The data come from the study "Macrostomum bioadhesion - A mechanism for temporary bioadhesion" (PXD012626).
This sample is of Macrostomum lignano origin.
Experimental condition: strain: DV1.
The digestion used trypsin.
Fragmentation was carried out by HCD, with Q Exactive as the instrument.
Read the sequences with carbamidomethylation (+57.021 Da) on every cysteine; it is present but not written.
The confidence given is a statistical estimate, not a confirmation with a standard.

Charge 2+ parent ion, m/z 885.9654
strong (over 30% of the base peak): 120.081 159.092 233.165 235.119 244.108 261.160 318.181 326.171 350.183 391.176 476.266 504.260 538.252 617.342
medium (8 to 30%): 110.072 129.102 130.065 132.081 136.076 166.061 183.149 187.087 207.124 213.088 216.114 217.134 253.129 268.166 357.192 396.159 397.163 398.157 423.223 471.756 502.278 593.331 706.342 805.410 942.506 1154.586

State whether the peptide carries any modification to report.
No modification to report.

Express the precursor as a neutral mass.
1769.916 Da [(m/z − 1.00728) × 2].

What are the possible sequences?
* IFGWLPDPIDPAVPHP	very high

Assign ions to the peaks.
imm. H 110.072, imm. F 120.081, imm. W 159.092, int PD 213.088, int GW-CO 216.114, a2+ 233.165, y2-H2O+ 235.119, int GW 244.108, y2+ 253.129, b2+ 261.160, int PAV 268.166, b3+ 318.181, int LPD 326.171, y3+ 350.183, int GWL 357.192, int FGW 391.176, int LPDP 423.223, y9++ 471.756, a4+ 476.266, int PAVPH 502.278, b4+ 504.260, int PDPID 538.252, int PIDPAV 593.331, b5+ 617.342, y9+ 942.506, b10+ 1154.586

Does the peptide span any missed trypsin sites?
Count: 0.

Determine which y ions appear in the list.
y2, y3 and y9.

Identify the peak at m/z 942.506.
The signal at m/z 942.506 corresponds to y9+, namely the last 9 residues (PIDPAVPHP), charge 1+.

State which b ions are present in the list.
b2, b3, b4, b5 and b10.